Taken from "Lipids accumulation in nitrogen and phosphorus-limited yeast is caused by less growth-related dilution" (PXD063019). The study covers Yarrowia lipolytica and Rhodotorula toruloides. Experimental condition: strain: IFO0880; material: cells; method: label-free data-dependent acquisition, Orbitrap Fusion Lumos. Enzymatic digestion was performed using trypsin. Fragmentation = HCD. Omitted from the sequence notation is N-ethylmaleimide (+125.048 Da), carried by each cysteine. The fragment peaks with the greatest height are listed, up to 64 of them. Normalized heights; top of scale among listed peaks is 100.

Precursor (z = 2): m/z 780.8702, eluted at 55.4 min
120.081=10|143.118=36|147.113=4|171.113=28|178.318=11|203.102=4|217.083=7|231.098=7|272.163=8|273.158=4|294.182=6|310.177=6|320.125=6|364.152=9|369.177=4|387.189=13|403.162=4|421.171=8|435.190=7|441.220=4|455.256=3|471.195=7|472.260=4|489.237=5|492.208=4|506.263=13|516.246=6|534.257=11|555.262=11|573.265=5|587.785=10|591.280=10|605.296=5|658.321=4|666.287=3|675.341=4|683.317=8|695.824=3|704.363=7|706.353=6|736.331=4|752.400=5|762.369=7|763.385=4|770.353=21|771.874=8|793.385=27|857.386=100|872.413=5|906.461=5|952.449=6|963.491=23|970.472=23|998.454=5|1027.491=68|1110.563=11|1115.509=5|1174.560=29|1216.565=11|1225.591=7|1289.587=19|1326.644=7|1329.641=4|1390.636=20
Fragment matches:
- y1, 147.113
- y2, 294.182
- y3, 441.220
- y4, 555.262
- y5, 683.317
- y6, 770.353
- y7, 857.386
- y8, 970.472
- y9, 1027.491
- y10, 1174.560
- y10(2+), 587.785
- y11, 1289.587
- y12, 1390.636
- y12(2+), 695.824
- b2, 171.113
- b3, 272.163
- b4, 387.189
- b5, 534.257
- b6, 591.280
- b7, 704.363
- y6-CH4SO, 706.353
- y7-CH4SO, 793.385
- y9-CH4SO, 963.491
- y10-CH4SO, 1110.563
- y11-CH4SO, 1225.591
- y12-CH4SO, 1326.644
- b4-H2O, 369.177
- b5-H2O, 516.246
- b6-H2O, 573.265
- a2, 143.118
- a5, 506.263
- parent-H2O(2+), 771.874
- internal TD, 217.083
- internal DFG, 320.125
- internal TDF, 364.152
- internal TDFG, 421.171
- imm(F), 120.081
Match: AVTDFGISSQNM[+15.9949]FK (prob. 0.99)
Modified residues: oxidation on M12
Mass error: -2.0 ppm
Share of listed intensity explained: 81%
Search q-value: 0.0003
Observed mass: 1559.726 Da
Residues the ladder does not order: A1-V2